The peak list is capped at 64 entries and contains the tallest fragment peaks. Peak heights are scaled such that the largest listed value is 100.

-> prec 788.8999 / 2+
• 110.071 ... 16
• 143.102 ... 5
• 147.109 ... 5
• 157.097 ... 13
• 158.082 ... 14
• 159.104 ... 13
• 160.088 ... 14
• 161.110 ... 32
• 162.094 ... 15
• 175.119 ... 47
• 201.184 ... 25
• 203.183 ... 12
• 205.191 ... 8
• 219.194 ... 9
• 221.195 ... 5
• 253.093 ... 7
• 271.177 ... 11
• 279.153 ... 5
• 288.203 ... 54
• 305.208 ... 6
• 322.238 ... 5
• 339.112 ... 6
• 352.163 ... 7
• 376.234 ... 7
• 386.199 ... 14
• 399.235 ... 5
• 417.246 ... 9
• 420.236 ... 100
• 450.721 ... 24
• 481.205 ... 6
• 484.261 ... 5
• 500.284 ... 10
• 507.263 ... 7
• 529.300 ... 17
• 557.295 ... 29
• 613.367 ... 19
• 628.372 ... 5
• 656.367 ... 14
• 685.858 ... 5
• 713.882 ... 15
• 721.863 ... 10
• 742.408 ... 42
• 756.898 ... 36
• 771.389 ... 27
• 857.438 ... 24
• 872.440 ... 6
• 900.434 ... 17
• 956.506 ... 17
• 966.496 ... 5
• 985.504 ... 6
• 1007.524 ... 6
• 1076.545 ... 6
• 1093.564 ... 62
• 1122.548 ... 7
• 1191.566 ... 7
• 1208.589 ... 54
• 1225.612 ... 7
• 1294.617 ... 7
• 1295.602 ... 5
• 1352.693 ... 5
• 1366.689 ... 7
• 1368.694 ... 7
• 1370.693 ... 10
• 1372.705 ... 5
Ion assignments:
| m/z | ion |
|---|---|
| 175.119 | y1 |
| 288.203 | y2 |
| 417.246 | y3 |
| 420.236 | b1 |
| 557.295 | b2 |
| 656.367 | b3 |
| 771.389 | b4 |
| 900.434 | b5 |
| 450.721 | b5^2 |
| 507.263 | b6^2 |
| 271.177 | y2-NH3 |
| 399.235 | y3-H2O |
| 500.284 | y4-CH4SO |
| 613.367 | y5-CH4SO |
| 742.408 | y6-CH4SO |
| 857.438 | y7-CH4SO |
| 956.506 | y8-CH4SO |
| 1093.564 | y9-CH4SO |
| 529.300 | a2 |
| 628.372 | a3 |
| 872.440 | a5 |
| 756.898 | prec-CH4SO^2 |
| 352.163 | HVD internal |
| 481.205 | HVDE internal |
| 110.071 | immonium H |
Sequence: [iTRAQ8plex]-DHVDELM[Oxidation]EIR
Probability correct: 99%
Alternatives: none
Calculated mass: 1575.7870 Da
Precursor error: -1.1 ppm
Share of listed intensity explained: 61%
Precursor neutral mass: 1575.785 Da
Stretches of unproven order: none

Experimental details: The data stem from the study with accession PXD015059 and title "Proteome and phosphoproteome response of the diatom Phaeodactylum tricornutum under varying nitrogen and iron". Sampled organism(s): Phaeodactylum tricornutum. Conditions of this sample: material: cells. The protease here was trypsin. Acquired on LTQ Orbitrap Velos.